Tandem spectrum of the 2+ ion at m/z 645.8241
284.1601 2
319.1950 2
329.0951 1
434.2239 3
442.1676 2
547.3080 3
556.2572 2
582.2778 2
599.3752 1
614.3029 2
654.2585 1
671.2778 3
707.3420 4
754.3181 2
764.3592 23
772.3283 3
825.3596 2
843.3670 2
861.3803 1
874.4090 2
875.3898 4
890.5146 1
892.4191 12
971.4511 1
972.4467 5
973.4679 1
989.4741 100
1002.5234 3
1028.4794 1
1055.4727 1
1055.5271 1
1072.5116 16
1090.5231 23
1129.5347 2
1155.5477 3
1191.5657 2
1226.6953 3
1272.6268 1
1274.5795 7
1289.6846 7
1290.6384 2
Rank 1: VTTPQGC(cam)IDTAK
Confidence: 0.99
Modifications: carbamidomethylation on C7
Calculated mass: 1289.6286 Da
Cleavages seen: 9 of 11
Precursor neutral mass: 1289.634 Da
Fragment assignments: 989.4741: y9, 1090.5231: y10, 764.3592: y7, 1072.5116: y10-H2O, 892.4191: y8, 972.4467: b9, 875.3898: y8-NH3, 707.3420: y6, 671.2778: internal PQGC(cam)ID, 547.3080: y5, 434.2239: y4, 1191.5657: y11, 319.1950: y3, 284.1601: b3-H2O, 874.4090: y8-H2O, 556.2572: internal PQGC(cam)I, 1290.6384: parent, 971.4511: y9-H2O, 1055.4727: b10-H2O

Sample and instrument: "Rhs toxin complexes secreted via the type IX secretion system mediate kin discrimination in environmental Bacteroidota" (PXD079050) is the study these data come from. Taxon: Chryseobacterium nematophagum. Sample details: material: culture supernatant (secreted proteins); genotype: wild type; time: overnight culture; extract: TCA precipitation. Digestion protease: trypsin. MS used: timsTOF HT.